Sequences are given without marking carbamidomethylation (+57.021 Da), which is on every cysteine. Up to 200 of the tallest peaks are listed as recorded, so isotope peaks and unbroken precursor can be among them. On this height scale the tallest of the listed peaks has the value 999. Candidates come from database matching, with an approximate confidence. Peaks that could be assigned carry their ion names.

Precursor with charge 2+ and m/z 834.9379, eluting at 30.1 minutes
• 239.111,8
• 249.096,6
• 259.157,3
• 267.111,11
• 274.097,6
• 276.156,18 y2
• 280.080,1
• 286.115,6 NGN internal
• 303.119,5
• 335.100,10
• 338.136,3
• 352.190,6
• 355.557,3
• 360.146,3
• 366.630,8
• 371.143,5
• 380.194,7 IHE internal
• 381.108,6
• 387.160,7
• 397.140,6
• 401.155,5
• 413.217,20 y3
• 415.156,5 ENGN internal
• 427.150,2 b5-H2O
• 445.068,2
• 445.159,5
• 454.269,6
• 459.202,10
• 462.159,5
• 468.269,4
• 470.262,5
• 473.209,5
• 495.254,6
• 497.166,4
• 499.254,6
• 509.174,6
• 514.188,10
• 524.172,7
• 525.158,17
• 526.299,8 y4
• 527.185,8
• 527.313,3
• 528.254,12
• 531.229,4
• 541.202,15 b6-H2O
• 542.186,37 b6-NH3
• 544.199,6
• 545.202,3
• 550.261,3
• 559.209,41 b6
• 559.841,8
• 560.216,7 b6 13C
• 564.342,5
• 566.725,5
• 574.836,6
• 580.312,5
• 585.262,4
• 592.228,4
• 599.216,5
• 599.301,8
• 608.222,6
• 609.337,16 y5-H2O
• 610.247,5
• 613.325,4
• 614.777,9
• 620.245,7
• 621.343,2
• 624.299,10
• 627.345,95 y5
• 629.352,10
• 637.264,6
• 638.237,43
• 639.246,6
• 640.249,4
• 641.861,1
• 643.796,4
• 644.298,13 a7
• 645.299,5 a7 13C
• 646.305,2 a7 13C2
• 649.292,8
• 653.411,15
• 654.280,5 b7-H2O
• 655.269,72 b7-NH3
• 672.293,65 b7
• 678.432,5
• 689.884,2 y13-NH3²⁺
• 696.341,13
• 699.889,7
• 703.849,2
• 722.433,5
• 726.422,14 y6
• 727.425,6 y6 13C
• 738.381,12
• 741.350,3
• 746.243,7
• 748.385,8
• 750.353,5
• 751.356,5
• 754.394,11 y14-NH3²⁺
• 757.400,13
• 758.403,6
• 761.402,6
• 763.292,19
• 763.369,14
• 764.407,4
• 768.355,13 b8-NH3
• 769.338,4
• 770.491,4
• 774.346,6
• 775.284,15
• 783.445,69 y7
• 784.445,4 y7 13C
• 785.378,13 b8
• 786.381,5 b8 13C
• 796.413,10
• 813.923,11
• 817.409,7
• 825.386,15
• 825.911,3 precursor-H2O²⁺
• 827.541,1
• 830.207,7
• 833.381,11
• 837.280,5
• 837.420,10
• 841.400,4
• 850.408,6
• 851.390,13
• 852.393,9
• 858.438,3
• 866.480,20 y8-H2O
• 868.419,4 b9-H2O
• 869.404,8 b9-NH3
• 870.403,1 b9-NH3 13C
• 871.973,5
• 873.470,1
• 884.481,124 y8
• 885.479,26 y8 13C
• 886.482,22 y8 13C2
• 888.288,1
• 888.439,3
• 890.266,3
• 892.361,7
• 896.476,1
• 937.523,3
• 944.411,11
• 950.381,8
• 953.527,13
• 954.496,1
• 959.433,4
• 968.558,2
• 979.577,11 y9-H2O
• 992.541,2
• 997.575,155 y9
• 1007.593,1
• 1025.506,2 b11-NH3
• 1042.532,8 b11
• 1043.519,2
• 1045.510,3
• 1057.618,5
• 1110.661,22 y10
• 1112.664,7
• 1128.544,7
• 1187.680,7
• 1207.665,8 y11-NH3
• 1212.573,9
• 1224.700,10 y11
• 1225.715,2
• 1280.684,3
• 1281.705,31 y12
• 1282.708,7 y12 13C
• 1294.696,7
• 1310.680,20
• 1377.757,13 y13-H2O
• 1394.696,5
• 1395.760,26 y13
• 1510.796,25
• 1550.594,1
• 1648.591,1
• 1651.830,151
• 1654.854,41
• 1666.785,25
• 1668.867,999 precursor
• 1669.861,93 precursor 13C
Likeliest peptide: SGENGNILTGVTIHEK (confidence 99%)
PTMs: none
Monoisotopic mass: 1667.8479 Da
Error: +8.0 ppm
Cleavages seen: 12 of 15
Precursor neutral mass: 1667.861 Da
Residues whose order the peaks leave open: S1-E3, E15-K16

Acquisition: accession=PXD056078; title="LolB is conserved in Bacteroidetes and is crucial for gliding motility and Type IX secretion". The sample was sourced from Flavobacterium johnsoniae. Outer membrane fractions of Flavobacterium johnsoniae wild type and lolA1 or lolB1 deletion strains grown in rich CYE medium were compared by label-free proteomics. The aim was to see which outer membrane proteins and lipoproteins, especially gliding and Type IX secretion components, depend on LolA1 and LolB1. Enzymatic digestion was performed using trypsin. Measured on timsTOF Pro.